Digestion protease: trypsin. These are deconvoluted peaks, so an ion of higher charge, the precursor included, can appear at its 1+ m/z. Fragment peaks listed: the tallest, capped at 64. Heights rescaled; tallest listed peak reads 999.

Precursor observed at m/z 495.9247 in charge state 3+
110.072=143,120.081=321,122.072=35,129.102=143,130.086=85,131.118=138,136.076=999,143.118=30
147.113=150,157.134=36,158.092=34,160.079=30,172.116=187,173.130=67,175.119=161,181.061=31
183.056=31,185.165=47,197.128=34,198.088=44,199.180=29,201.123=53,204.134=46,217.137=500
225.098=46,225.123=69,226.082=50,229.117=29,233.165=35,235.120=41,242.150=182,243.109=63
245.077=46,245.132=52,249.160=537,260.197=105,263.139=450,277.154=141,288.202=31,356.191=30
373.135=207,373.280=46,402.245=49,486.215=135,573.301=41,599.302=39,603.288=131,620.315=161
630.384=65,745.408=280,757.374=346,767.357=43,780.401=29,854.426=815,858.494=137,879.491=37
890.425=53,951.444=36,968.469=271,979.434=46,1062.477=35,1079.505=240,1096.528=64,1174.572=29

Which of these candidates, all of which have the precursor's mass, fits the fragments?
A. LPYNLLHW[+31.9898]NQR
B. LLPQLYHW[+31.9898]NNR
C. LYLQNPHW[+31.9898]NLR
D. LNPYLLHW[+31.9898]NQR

C
In terms of matched b and y ions, the counts are 1 for A, 2 for B, 9 for C and 1 for D.

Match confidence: very likely
Assigned peaks: imm(H) at 110.072 | imm(Y) at 136.076 | y1-NH3 at 158.092 | y1 at 175.119 | int. PH at 235.120 | int. LQ at 242.150 | int. QN at 243.109 | a2 at 249.160 | b2 at 277.154 | y2 at 288.202 | int. LQN at 356.191 | y3 at 402.245 | y4-NH3 at 603.288 | y4 at 620.315 | y5 at 757.374 | y6 at 854.426 | y7-NH3 at 951.444 | y7 at 968.469 | y8-NH3 at 1079.505 | y8 at 1096.528